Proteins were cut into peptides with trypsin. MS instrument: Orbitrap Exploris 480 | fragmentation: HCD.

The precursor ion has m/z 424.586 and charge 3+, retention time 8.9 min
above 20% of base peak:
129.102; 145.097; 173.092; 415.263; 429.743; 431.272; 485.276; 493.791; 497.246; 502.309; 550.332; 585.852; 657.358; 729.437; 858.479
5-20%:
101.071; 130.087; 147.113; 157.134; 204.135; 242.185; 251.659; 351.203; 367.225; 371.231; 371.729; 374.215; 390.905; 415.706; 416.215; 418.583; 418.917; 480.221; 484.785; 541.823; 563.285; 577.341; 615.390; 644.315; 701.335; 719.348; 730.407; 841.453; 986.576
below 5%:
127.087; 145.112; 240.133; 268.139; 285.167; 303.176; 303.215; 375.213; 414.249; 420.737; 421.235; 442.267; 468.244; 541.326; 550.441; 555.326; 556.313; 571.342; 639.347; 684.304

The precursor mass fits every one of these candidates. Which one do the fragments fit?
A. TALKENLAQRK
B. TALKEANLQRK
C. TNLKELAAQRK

A; TALKENLAQRK. A count of matched b and y ions gives 16 for A, 13 for B and 8 for C.

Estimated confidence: 99%
Peak labels: 101.071 is Imm-Q | 129.102 is y1-H2O | 130.087 is y1-NH3 | 145.097 is a2 | 147.113 is y1 | 173.092 is b2 | 242.185 is internal LK | 251.659 is y4++ | 285.167 is internal QR | 303.215 is y2 | 367.225 is y9+++ | 371.231 is internal LKE | 390.905 is y10+++ | 414.249 is y3-NH3 | 418.583 is prec-H2O+++ | 418.917 is prec-H2O+++ M+1 | 420.737 is y7-H2O++ | 421.235 is y7-H2O++ M+1 | 429.743 is y7++ | 431.272 is y3 | 442.267 is internal ALKE | 484.785 is y8-H2O++ | 485.276 is b9++ | 493.791 is y8++ | 502.309 is y4 | 541.326 is y9-H2O++ | 541.823 is y9-NH3++ | 550.332 is y9++ | 577.341 is y10-NH3++ | 585.852 is y10++ | 615.390 is y5 | 639.347 is b6-H2O | 657.358 is b6 | 729.437 is y6 | 841.453 is y7-NH3 | 858.479 is y7 | 986.576 is y8